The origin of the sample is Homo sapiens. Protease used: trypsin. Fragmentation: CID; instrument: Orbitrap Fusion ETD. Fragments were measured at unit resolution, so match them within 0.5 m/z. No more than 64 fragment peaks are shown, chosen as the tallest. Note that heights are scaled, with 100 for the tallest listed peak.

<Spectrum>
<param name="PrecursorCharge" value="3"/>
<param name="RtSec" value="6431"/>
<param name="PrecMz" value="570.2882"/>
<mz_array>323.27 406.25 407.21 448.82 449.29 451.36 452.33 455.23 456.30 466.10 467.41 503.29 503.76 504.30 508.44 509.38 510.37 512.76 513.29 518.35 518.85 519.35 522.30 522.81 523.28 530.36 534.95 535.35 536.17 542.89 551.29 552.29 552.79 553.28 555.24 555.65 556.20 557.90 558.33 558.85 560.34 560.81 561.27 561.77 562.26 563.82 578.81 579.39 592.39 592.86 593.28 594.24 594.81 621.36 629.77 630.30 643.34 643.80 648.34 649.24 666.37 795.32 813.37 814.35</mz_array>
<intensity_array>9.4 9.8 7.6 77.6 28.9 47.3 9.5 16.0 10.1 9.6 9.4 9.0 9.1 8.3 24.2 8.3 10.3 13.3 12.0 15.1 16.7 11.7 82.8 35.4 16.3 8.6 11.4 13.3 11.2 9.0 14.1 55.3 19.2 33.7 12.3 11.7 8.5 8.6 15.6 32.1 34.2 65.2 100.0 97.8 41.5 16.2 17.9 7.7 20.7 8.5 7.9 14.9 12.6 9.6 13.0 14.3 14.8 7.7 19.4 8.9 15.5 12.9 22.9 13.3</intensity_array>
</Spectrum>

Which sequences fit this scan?
1. EFFEIM[Oxidation]PNYAK[iTRAQ8plex], 99%

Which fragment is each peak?
y1: 451.36
y5++: 448.82
y7++: 578.81
y8++: 643.34
b5: 666.37
b6: 813.37
b8++: 512.76
b10++: 629.77
b3-H2O: 406.25
y2 or y6++: 522.30
y1 isotope: 452.33
b6 isotope: 814.35

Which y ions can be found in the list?
y1, y5, y7 and y8.

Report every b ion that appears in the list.
b5, b6, b8 and b10.

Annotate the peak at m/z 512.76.
m/z 512.76 is identified as b8++, representing the first 8 residues (EFFEIMPN), charge 2+.

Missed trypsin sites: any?
None.